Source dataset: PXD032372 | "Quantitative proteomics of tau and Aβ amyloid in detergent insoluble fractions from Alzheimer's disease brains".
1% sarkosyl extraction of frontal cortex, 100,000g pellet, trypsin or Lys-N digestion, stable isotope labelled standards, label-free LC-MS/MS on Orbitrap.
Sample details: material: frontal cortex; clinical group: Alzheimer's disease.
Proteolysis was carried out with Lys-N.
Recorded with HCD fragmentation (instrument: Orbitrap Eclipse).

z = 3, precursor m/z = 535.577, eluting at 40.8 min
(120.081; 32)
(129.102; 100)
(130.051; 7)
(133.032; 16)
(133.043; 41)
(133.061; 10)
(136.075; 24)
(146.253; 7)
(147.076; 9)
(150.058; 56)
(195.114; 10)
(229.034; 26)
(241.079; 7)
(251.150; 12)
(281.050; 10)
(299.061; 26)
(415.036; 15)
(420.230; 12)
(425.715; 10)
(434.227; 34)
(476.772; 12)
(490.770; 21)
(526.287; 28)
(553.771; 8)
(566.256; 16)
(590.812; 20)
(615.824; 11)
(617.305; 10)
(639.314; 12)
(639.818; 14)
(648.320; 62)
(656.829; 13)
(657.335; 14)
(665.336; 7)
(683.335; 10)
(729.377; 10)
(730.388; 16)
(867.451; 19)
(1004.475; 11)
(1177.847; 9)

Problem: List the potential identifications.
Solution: KYSTHLHLAEDC(cam)M (99%)

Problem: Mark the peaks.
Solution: 150.058 (y1) | 617.305 (b5) | 730.388 (b6) | 867.451 (b7) | 434.227 (b7++) | 490.770 (b8++) | 526.287 (b9++) | 590.812 (b10++) | 648.320 (b11++) | 425.715 (b7-NH3++) | 639.314 (b11-H2O++) | 251.150 (internal-HL) | 133.043 (imm C(cam)) | 136.075 (imm Y) | 639.818 (b11-H2O++ M+1)

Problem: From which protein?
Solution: Syntaxin-binding protein 1 (STXBP1, P61764), residues 343 to 355.